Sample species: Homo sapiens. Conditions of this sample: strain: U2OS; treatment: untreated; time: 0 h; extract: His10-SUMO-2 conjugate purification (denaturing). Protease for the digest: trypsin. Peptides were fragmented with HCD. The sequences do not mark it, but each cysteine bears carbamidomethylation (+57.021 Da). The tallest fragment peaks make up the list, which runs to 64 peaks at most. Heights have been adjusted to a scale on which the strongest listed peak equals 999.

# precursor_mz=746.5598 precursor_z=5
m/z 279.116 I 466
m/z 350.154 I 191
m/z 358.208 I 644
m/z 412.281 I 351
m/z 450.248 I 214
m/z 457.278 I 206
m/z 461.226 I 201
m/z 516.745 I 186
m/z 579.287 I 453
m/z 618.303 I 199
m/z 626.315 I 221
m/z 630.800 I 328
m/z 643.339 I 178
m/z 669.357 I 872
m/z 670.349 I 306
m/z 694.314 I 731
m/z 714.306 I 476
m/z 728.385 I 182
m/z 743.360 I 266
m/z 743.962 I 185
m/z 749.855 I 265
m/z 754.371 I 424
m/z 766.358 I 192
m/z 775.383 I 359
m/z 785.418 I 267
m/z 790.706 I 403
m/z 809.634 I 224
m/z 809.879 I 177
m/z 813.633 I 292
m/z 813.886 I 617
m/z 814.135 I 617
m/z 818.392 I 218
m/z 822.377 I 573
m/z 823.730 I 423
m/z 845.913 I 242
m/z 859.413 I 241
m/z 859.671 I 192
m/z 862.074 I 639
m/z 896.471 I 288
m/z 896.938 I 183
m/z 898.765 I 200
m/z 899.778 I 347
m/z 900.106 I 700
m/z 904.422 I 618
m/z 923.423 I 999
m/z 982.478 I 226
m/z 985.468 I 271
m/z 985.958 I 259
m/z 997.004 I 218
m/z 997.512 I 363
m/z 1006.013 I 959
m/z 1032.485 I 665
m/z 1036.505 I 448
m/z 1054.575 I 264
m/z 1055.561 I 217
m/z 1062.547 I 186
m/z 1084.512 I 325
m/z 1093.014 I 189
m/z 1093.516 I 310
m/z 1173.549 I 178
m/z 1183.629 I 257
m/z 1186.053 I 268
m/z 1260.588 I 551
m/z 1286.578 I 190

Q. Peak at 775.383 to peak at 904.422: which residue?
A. It works out to 129.039, which fits glutamate (E) (residue mass 129.043).

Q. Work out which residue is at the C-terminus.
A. Arginine, R.

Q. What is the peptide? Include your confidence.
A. FMAKPAEEQLDVGQSKDENIHTSHITQDEFQR
Confidence: almost certain

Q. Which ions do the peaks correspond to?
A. b2 at 279.116 | b3 at 350.154 | y3 at 450.248 | b4-NH3 at 461.226 | b9²⁺ at 516.745 | y4 at 579.287 | b11²⁺ at 630.800 | y5 at 694.314 | y12²⁺ at 749.855 | b7 at 775.383 | y20³⁺ at 790.706 | y6 at 822.377 | b22³⁺ at 823.730 | y22³⁺ at 862.074 | y23³⁺ at 899.778 | y23³⁺ M+1 at 900.106 | b8 at 904.422 | y7 at 923.423 | y16²⁺ at 985.468 | b9 at 1032.485 | y8 at 1036.505 | y28³⁺ at 1084.512 | y18²⁺ at 1093.014 | y18²⁺ M+1 at 1093.516 | y9 at 1173.549 | b11 at 1260.588

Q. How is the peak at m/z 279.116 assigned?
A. The peak at m/z 279.116 is the ion b2, which here means the first 2 residues (FM), charge 1+.